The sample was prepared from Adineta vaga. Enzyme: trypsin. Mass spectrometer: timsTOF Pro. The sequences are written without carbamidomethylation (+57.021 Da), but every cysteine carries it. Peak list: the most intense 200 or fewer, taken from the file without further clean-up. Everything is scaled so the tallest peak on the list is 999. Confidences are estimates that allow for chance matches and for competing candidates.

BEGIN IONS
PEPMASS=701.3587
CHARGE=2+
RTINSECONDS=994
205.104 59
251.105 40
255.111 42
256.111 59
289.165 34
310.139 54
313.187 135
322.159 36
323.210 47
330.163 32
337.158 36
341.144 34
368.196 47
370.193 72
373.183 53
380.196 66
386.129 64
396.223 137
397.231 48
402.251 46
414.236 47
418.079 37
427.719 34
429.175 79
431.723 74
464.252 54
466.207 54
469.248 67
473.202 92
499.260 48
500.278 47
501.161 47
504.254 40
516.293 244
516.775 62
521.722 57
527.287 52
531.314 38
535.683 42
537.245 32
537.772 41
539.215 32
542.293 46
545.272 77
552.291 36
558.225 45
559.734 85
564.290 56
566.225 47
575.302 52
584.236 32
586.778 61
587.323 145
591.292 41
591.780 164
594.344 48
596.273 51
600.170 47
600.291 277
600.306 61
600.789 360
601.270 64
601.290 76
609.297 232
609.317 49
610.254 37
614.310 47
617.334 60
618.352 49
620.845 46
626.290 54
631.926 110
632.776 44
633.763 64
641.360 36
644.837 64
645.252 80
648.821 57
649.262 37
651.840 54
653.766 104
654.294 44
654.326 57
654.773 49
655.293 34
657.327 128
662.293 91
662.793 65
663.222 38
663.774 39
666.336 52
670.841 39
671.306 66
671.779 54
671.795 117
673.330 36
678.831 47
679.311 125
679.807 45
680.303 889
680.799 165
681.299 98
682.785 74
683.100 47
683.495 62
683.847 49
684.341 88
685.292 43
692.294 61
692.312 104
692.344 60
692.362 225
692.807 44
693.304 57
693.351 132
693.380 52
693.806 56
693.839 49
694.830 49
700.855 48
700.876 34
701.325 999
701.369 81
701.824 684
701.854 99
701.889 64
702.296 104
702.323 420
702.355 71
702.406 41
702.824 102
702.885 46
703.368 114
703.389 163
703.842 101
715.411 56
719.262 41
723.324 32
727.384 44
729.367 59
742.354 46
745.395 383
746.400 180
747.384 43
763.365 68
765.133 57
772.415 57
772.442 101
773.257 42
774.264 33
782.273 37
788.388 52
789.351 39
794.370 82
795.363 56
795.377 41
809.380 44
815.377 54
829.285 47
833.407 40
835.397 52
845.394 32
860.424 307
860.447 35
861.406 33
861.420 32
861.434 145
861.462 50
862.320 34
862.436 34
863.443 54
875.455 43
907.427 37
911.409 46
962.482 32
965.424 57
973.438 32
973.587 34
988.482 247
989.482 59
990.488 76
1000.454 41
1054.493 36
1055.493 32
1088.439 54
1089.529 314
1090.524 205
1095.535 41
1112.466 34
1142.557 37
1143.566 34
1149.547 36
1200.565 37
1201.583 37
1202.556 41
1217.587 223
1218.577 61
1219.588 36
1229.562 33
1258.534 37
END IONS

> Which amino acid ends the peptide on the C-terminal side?
R (arginine).

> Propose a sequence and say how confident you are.
- AIQTQDQTNLNR	99%

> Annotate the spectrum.
y(2) +NR 289.165 | y(3) +L 402.251 | y(4) +N 516.293 | y(5) +T 617.334 | y(6) +Q 745.395 | y(7) +D 860.424 | y(8) +Q 988.482 | y(9) +T 1089.529 | y(9)++ 545.272 | y(10) +Q 1217.587 | y(10)++ 609.297 | b(3) +AIQ 313.187 | b(4) +T 414.236 | b(5) +Q 542.293 | b(6) +D 657.327 | y(4)-NH3 499.260 | y(5)-NH3 600.306 | y(6)-H2O 727.384 | y(10)-NH3 1200.565 | y(10)-H2O++ 600.291 | y(10)-NH3++ 600.789 | b(4)-H2O 396.223 | b(10)-H2O 1095.535 | precursor-H2O++ 692.362 | QTQD internal 473.202 | y(10)-NH3++ isotope 601.290 | y(6) isotope 746.400 | y(7) isotope 861.420 | y(8) isotope 989.482 | y(9) isotope 1090.524